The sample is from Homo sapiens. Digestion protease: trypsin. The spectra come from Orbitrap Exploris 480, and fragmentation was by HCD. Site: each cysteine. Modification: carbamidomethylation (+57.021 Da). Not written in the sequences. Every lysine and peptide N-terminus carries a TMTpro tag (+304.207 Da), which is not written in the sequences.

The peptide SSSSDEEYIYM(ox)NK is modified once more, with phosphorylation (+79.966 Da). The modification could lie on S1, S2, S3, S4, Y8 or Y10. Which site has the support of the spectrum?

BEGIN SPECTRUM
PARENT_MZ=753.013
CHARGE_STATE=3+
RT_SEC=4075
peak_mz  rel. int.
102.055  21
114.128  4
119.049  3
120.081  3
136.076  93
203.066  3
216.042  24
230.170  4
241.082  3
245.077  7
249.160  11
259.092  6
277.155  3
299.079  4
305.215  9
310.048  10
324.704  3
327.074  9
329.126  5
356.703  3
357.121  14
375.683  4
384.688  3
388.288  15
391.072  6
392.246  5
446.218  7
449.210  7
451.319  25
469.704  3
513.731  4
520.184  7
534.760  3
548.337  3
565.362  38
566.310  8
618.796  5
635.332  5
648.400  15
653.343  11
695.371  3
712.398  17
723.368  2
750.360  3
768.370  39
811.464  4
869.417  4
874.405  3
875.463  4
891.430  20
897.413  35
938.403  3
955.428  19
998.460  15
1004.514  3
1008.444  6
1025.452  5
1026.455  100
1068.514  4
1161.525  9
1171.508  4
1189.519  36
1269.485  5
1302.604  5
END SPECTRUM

site: Y10 | peptide: SSSSDEEYIY(ph)M(ox)NK. y4+ at 955.428, b8+ at 1189.519 and b9+ at 1302.604 can be explained by Y10 but not by Y8. A fit to b5+ at 768.370, b7+ at 1026.455 and b8+ at 1189.519 is obtained with Y10 and not with S4. Modification at Y10 explains b5+ at 768.370, b7+ at 1026.455 and b8+ at 1189.519; modification at S3 does not.

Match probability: 0.99
Fragment assignments:
y1+: 451.319
y2+: 565.362
y3+: 712.398
y3++: 356.703
y4+: 955.428
y5+: 1068.514
y5++: 534.760
b1+: 392.246
b3+: 566.310
b4+: 653.343
b5+: 768.370
b6+: 897.413
b7+: 1026.455
b8+: 1189.519
b9+: 1302.604
y2-NH3+: 548.337
y3-CH4SO+: 648.400
y3-NH3+: 695.371
y3-CH4SO++: 324.704
y4-CH4SO+: 891.430
y4-NH3+: 938.403
y4-NH3++: 469.704
y5-CH4SO+: 1004.514
b4-H2O+: 635.332
b5-H2O+: 750.360
b7-H2O+: 1008.444
b8-H2O+: 1171.508
a6+: 869.417
a7+: 998.460
a8+: 1161.525
internal-SD: 203.066
internal-EE-H2O: 241.082
internal-DE: 245.077
internal-YI-CO: 249.160
internal-EE: 259.092
internal-YI: 277.155
internal-IY(ph)-CO: 329.126
internal-IY(ph): 357.121
internal-Y(ph)M(ox): 391.072
internal-YIY(ph): 520.184
imm. E: 102.055
imm. Y: 136.076
imm. Y(ph): 216.042
intact tag: 305.215